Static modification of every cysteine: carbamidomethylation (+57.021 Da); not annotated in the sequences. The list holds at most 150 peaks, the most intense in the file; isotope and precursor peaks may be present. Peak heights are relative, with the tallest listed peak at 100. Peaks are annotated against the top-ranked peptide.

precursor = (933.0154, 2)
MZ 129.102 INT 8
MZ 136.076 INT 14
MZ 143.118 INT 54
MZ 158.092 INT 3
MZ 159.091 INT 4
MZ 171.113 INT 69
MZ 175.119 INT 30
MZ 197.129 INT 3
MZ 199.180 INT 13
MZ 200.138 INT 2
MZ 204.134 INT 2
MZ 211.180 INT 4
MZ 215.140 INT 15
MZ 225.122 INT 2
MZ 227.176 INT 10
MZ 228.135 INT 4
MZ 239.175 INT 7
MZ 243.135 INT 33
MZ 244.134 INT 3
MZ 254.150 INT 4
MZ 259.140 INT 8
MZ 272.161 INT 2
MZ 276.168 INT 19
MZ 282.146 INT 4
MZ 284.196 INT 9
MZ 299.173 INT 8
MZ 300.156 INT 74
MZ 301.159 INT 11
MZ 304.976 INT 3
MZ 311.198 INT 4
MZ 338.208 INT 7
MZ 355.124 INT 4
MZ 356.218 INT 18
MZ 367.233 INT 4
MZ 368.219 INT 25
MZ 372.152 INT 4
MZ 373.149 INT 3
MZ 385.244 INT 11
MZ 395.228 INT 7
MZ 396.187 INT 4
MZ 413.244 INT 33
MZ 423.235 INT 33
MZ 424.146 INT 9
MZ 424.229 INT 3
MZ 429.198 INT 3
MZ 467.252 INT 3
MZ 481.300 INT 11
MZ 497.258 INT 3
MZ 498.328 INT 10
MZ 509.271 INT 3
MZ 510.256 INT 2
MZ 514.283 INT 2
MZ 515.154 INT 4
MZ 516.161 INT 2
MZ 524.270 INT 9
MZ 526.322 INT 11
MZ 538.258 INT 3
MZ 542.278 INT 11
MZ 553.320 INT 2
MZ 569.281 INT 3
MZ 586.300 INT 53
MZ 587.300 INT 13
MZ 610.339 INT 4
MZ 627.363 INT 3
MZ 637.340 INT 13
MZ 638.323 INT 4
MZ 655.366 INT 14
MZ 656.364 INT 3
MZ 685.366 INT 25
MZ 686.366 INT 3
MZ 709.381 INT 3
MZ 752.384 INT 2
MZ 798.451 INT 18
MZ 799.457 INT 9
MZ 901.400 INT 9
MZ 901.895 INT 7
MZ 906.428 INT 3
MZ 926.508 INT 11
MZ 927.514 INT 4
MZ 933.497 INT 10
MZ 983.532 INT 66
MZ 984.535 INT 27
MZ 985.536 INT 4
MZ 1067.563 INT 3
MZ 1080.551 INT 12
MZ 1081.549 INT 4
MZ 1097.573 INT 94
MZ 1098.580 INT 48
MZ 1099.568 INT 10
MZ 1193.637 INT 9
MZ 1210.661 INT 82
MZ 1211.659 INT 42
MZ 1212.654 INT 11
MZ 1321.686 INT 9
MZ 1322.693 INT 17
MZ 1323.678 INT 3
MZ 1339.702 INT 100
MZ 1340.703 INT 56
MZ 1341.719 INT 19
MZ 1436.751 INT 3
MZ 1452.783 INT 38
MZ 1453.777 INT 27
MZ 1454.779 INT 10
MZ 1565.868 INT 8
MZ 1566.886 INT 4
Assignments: y1 = 175.12 | y2 = 276.17 | y3 = 423.24 | y4 = 586.30 | y5 = 685.37 | y6 = 798.45 | y7 = 926.51 | y8 = 983.53 | y9 = 1097.57 | y10 = 1210.66 | y11 = 1339.70 | y12 = 1452.78 | y13 = 1565.87 | b2 = 171.11 | b3 = 300.16 | b4 = 413.24 | b5 = 526.32 | b6 = 655.37 | b10 = 1067.56 | y1-NH3 = 158.09 | y2-NH3 = 259.14 | y9-NH3 = 1080.55 | y10-NH3 = 1193.64 | y11-H2O = 1321.69 | b3-H2O = 282.15 | b4-H2O = 395.23 | a2 = 143.12 | a3 = 272.16 | a4 = 385.24 | a5 = 498.33 | internal LL-CO = 199.18 | internal LN-CO = 200.14 | internal LE-CO = 215.14 | internal LE-H2O = 225.12 | internal LL = 227.18 | internal LN = 228.14 | internal LE = 243.14 | internal GQL = 299.17 | internal LEL-H2O = 338.21 | internal LEL = 356.22 | immonium Y = 136.08 | b3 isotope = 301.16 | y4 isotope = 587.30 | b6 isotope = 656.36 | y5 isotope = 686.37 | y6 isotope = 799.46 | y7 isotope = 927.51 | y8 isotope = 984.54 | y8 2nd isotope = 985.54 | y9-NH3 isotope = 1081.55 | y9 isotope = 1098.58 | y10 isotope = 1211.66 | y10 2nd isotope = 1212.65 | y11 isotope = 1340.70 | y12 isotope = 1453.78 | y12 2nd isotope = 1454.78
Possible sequences:
1. GLELLELNGQLVYFTR: 99%
Calculated mass: 1864.0094 Da | Intensity explained: 82% | Cleavages seen: 14 of 15 | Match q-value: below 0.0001 | Order not shown by the fragments: G1-L2

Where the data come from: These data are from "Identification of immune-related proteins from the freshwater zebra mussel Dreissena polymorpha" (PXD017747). The sample was taken from Dreissena polymorpha. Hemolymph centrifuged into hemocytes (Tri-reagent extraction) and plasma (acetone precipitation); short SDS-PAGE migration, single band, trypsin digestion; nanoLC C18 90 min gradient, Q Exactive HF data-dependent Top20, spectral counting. Proteins were subjected to digestion with trypsin. Note that the instrument was Q Exactive HF.